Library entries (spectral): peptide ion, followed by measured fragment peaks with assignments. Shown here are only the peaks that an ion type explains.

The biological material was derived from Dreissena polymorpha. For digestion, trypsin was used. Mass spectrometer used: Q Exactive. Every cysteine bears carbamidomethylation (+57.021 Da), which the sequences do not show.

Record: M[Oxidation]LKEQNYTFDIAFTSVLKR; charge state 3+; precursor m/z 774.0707
175.119 [65] y1, 233.130 [17] a2, 243.109 [8] int. QN, 263.101 [9] int. FD, 364.149 [9] int. TFD
498.337 [9] y4-NH3, 504.231 [8] b8-NH3++, 512.738 [6] b8++, 513.239 [7] b8++ isotope, 602.396 [27] y5
643.784 [16] b10++, 703.444 [51] y6, 760.362 [29] b6, 850.518 [66] y7, 921.552 [100] y8
923.416 [19] b7, 1034.618 [23] y9, 1149.657 [25] y10, 1222.569 [8] b10-CH4SO, 1286.559 [16] b10
1296.715 [21] y11, 1397.765 [7] y12
Conf.: confident

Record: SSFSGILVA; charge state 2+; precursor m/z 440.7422
72.081 [100] imm. V, 86.097 [42] imm. L/I, 90.055 [18] y1, 120.081 [10] imm. F, 147.077 [5] a2
175.071 [4] b2, 185.164 [8] int. LV-CO, 189.123 [14] y2, 213.160 [6] int. LV, 235.107 [2] int. SF
240.135 [2] int. SGI-H2O, 258.145 [8] int. SGI, 274.118 [3] int. FSG-H2O, 292.128 [2] int. FSG, 304.129 [6] b3-H2O
322.140 [1] b3, 371.227 [1] int. SGIL, 405.212 [2] int. FSGI, 448.182 [6] b5-H2O, 466.195 [6] b5
551.283 [7] a6, 561.270 [7] b6-H2O, 579.276 [4] b6
Conf.: confident

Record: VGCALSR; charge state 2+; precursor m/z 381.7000
72.081 [55] imm. V, 86.097 [100] imm. L/I, 112.087 [9] imm. R-NH3, 129.102 [35] a2, 133.043 [11] imm. C(cam)
157.097 [5] b2, 158.093 [6] y1-NH3, 173.128 [9] int. LS-CO, 175.118 [31] y1, 201.123 [5] int. LS
204.078 [2] int. CA-CO, 232.075 [2] int. CA, 245.122 [2] y2-NH3, 262.151 [4] y2, 289.095 [2] int. GCA
375.235 [7] y3, 446.273 [13] y4, 606.298 [2] y5, 663.330 [11] y6
Conf.: confident

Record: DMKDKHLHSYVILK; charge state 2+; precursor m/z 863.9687
129.102 [100] y1-H2O, 130.086 [9] y1-NH3, 147.113 [41] y1, 260.196 [42] y2, 347.178 [8] a3
373.282 [23] y3, 375.167 [28] b3, 487.228 [8] int. HSYV, 490.195 [24] b4, 628.295 [12] b10++
677.833 [58] b11++, 725.358 [8] b12-H2O++, 734.372 [40] b12++, 737.343 [34] b6-H2O, 790.912 [26] b13++
855.455 [11] p-NH3++, 859.505 [11] y7, 868.437 [8] b7, 972.580 [12] y8, 1005.492 [9] b8
1109.641 [23] y9, 1352.773 [9] y11, 1354.647 [27] b11, 1467.714 [9] b12
Conf.: confident